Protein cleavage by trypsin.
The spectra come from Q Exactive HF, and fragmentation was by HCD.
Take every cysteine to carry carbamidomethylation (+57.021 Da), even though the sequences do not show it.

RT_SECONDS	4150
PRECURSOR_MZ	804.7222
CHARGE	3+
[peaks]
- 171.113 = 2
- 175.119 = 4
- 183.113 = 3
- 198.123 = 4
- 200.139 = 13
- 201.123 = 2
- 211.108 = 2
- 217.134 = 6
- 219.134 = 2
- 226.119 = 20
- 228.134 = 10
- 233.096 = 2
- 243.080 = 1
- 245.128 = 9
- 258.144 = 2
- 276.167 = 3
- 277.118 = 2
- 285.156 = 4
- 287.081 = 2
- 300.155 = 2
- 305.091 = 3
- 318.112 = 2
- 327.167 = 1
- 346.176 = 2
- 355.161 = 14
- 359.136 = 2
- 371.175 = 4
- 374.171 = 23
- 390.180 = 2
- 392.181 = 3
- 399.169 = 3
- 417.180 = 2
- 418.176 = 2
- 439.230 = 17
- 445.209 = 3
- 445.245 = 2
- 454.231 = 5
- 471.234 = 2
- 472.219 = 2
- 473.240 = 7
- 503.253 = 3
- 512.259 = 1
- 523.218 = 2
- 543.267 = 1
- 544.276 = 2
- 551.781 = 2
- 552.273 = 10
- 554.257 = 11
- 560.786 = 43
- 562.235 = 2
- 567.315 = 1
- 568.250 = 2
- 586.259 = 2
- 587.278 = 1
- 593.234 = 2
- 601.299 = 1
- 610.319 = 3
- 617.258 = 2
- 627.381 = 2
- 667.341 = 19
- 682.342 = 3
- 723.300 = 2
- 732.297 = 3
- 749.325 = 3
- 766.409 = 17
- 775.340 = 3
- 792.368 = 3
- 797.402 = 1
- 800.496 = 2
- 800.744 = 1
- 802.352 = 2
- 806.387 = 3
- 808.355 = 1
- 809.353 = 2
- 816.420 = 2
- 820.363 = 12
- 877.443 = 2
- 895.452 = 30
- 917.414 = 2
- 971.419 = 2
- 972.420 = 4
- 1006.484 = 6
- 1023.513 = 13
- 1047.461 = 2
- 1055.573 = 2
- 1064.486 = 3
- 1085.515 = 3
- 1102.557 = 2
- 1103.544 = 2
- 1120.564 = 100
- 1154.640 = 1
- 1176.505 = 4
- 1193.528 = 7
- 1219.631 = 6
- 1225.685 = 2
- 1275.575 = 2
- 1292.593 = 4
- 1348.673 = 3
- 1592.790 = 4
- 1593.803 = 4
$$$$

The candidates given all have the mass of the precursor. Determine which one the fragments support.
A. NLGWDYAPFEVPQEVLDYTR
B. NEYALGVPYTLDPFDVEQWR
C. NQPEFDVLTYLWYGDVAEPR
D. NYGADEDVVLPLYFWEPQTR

A fits best.

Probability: 0.99
Identified fragments:
ion	m/z
int(LG)	171.113
y1	175.119
int(PQ-CO)	198.123
a2	200.139
b2-NH3	211.108
int(PF-CO)	217.134
int(PQ)	226.119
b2	228.134
int(PF)	245.128
y2	276.167
int(FE)	277.118
b3	285.156
int(PQE)	355.161
int(GWD)	359.136
int(PFE)	374.171
int(LDY)	392.181
y3	439.230
int(APFE)	445.209
int(EVPQ)	454.231
b4	471.234
int(LGWD)	472.219
int(PFEV)	473.240
y8-H2O++	503.253
y8++	512.259
y9-H2O++	551.781
y9-NH3++	552.273
y4	554.257
y9++	560.786
int(PQEVL)	567.315
b5-H2O	568.250
b5	586.259
y10++	610.319
y5	667.341
int(PQEVLD)	682.342
b6-NH3	732.297
b6	749.325
y6	766.409
a7	792.368
b7-H2O	802.352
b7	820.363
y7-H2O	877.443
y7	895.452
b8	917.414
y8-NH3	1006.484
y8	1023.513
b9-NH3	1047.461
b9	1064.486
y9-H2O	1102.557
y9-NH3	1103.544
y9	1120.564
b10-NH3	1176.505
b10	1193.528
y10	1219.631
b11-NH3	1275.575
b11	1292.593
y11	1348.673
y13	1592.790
y13 iso1	1593.803
Likely co-fragmented peptide: EMGVYLDYICSGLS, 2+, precursor 803.86. Ions: y2 219.134, b3 318.112, b4 417.180, y5 523.218, b7 808.355, b8 971.419